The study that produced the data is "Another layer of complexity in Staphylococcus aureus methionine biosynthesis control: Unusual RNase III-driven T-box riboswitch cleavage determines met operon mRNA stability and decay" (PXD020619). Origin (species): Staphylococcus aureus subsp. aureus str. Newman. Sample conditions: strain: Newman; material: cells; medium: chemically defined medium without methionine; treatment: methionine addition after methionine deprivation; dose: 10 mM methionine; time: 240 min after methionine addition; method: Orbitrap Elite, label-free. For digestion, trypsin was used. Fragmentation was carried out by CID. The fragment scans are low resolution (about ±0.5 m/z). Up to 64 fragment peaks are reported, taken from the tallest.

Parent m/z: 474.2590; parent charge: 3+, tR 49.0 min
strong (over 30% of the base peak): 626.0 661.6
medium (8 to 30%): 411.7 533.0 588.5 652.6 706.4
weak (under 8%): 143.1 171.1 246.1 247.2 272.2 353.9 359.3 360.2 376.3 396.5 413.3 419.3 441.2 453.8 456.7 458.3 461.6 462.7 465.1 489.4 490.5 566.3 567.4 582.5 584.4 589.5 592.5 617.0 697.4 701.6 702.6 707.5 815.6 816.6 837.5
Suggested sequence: VASVNIMNYK(cam)PK
Confidence: fair
Precursor neutral mass: 1419.755 Da
Fragment matches:
y10(2+) 626.0
y11(2+) 661.6
y11-H2O(2+) 652.6
y5 706.4
y8(2+) 533.0
y10-H2O(3+) 411.7
b6-H2O 566.3
y10-H2O(2+) 617.0
b2 171.1
y6(2+) 419.3
b6 584.4
y9(2+) 582.5
y5(2+) 353.9
y4 592.5
y5 13C 707.5
y6 837.5
b6-H2O 13C 567.4